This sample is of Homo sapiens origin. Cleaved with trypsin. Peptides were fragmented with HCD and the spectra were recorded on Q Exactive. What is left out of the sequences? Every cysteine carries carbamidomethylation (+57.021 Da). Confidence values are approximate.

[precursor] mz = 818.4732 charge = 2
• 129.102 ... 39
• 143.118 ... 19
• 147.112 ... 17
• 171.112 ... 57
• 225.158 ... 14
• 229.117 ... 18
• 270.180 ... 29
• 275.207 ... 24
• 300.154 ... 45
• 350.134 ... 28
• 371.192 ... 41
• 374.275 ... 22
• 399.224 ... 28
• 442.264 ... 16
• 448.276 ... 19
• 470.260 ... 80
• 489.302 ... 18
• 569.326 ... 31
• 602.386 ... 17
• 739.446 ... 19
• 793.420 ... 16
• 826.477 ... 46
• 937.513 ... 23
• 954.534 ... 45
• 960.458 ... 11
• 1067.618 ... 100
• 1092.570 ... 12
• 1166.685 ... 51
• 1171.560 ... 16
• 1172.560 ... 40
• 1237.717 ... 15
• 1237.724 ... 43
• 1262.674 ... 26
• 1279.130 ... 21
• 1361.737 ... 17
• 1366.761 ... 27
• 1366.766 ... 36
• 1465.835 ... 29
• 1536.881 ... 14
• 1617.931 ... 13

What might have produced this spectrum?
VAVEAVIQSHLDVKK (confident)

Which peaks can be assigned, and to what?
y1	147.112
y2	275.207
y3	374.275
y4	489.302
y5	602.386
y6	739.446
y7	826.477
y8	954.534
y9	1067.618
y10	1166.685
y11	1237.724
y12	1366.766
y13	1465.835
y14	1536.881
b2	171.112
b3	270.180
b4	399.224
b5	470.260
b6	569.326
b12	1262.674
b13	1361.737
y1-18	129.102
y8-17	937.513
a2	143.118
a5	442.264
int VE	229.117
int AVE	300.154
int AVEA	371.192